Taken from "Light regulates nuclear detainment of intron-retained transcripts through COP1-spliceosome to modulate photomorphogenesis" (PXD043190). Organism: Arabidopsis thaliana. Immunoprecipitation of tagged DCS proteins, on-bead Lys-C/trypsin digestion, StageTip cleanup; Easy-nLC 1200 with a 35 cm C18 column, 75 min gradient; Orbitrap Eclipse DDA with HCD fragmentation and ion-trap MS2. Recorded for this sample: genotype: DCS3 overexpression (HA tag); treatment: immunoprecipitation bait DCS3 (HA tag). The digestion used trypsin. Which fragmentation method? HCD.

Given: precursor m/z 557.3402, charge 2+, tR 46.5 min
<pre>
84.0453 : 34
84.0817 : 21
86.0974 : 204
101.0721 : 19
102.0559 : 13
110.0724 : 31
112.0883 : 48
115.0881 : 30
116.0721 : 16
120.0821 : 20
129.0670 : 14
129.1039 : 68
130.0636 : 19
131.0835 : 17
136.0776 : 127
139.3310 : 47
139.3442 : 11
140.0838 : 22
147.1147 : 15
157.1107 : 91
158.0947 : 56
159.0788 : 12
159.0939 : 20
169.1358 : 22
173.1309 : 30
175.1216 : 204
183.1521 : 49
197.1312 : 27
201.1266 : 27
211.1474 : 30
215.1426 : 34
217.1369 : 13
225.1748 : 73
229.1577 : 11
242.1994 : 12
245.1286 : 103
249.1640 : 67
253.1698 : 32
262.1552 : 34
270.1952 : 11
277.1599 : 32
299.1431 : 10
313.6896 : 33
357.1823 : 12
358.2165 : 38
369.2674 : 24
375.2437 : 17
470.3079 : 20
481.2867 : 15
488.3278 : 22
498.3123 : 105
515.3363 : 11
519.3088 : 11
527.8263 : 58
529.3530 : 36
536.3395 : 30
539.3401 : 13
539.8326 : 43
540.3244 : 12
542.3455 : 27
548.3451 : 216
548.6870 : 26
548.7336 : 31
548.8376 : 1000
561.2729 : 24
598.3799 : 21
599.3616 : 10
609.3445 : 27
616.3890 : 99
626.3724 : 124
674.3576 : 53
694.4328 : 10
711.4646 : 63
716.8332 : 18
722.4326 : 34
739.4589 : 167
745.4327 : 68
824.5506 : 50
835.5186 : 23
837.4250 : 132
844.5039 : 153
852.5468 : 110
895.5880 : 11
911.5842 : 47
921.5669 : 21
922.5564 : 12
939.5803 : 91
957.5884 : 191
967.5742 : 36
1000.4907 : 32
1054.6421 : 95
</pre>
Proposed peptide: RIVEQLLSR
Match confidence: firm, 99%
Modifications: none
Elemental formula: C48H88N16O14
Calculated mass: 1112.6666 Da
Backbone bonds with an ion: 8 of 8
Source protein: Uncharacterized protein At2g34460, chloroplastic (At2g34460, Q8H124)
Species: Arabidopsis thaliana
Measured neutral mass: 1112.666 Da
Residues the ladder does not order: none
Matched peaks: 84.05 -> Imm-E-H2O; 86.10 -> Imm-L/I; 101.07 -> Imm-Q; 102.06 -> Imm-E; 112.09 -> Imm-R-NH3; 157.11 -> y_1-H2O; 158.09 -> y_1-NH3; 173.13 -> LS-CO internal; 175.12 -> y_1; 201.13 -> LS internal; 242.20 -> a_2; 245.13 -> y_2-NH3; 253.17 -> b_2-NH3; 262.16 -> y_2; 270.20 -> b_2; 313.69 -> b_5++; 357.18 -> VEQ internal; 358.22 -> y_3-NH3; 369.27 -> b_3; 375.24 -> y_3; 481.29 -> b_4-NH3; 488.33 -> y_4; 498.31 -> b_4; 548.35 -> prec-H2O++; 548.84 -> prec-NH3++; 598.38 -> y_5-H2O; 599.36 -> y_5-NH3; 609.34 -> b_5-NH3; 616.39 -> y_5; 626.37 -> b_5; 711.46 -> a_6; 722.43 -> b_6-NH3; 739.46 -> b_6; 745.43 -> y_6; 824.55 -> a_7; 835.52 -> b_7-NH3; 844.50 -> y_7; 852.55 -> b_7; 911.58 -> a_8; 921.57 -> b_8-H2O; 922.56 -> b_8-NH3; 939.58 -> b_8; 957.59 -> y_8